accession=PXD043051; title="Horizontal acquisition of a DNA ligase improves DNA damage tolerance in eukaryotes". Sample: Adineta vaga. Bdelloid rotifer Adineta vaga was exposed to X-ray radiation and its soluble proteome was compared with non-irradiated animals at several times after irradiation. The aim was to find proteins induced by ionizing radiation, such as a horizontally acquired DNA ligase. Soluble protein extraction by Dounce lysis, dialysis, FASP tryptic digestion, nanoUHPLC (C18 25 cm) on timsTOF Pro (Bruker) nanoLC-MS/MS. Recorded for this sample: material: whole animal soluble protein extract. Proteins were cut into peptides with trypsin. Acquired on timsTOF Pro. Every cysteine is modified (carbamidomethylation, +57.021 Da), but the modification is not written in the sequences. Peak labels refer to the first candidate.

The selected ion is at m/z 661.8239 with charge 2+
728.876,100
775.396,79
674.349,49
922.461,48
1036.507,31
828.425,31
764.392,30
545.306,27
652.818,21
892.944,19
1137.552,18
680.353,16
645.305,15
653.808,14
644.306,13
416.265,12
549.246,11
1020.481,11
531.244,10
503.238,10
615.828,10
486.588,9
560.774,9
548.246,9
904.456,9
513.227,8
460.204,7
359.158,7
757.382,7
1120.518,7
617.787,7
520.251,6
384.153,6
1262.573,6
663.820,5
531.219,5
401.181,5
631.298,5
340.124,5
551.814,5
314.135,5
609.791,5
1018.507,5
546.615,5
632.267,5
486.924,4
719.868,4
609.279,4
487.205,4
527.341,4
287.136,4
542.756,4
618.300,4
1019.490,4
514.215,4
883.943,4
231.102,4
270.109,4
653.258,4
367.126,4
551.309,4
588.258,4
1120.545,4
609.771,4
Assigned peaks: y3 +QIR = 416.27; y4 +E = 545.31; y5 +E = 674.35; y6 +T = 775.40; y7 +F = 922.46; y8 +N = 1036.51; y9 +T = 1137.55; b3 +ANT = 287.14; b4 +N = 401.18; b5 +F = 548.25; y6-H2O = 757.38; y7-H2O = 904.46; y8-H2O = 1018.51; y8-NH3 = 1019.49; y9-NH3 = 1120.52; y9-NH3^2 = 560.77; y10-NH3^2 = 617.79; b3-NH3 = 270.11; b4-NH3 = 384.15; b5-NH3 = 531.22; b6-NH3 = 632.27; a5 = 520.25; p-H2O^2 = 652.82
Proposed peptides: {"ANTNFTEEQIR": 0.99}
Theoretical neutral mass: 1321.6262 Da; Precursor mass error: +5.3 ppm; Explained intensity: 47%; Bonds covered: 7 of 10; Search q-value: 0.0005; Measured neutral mass: 1321.633 Da; Order taken from the database: A1-N2, Q9-R11